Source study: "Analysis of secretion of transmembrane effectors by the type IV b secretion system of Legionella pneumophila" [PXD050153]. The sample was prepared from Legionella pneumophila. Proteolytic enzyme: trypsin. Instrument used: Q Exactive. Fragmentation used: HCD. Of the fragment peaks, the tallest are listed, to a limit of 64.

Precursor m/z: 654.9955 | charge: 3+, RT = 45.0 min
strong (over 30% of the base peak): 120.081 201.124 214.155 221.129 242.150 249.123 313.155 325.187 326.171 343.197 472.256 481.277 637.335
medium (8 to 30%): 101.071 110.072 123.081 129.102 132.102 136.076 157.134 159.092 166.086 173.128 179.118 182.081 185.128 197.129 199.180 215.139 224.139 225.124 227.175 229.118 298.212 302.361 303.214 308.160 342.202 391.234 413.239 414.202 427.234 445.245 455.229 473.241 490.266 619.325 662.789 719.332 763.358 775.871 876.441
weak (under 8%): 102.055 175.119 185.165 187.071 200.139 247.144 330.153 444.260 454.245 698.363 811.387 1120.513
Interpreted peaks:
175.12 y1 +R
303.21 y2 +K
763.36 y6
876.44 y7 +L
1120.51 y9 +DE
662.79 y11++ +GM(+15.99)
719.33 y12++ +L
775.87 y13++ +I
811.39 y14++ +A
229.12 b2 +DI
342.20 b3 +I
413.24 b4 +A
330.15 y5-NH3++
201.12 a2
102.06 imm. E
Leading candidate: DIIAILGM(+15.99)DELSEEDKR [near certain]
Modified residues: oxidation on M8
Monoisotopic mass: 1961.9616 Da
Bond coverage: 10 of 16
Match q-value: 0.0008
Taxon: Legionella pneumophila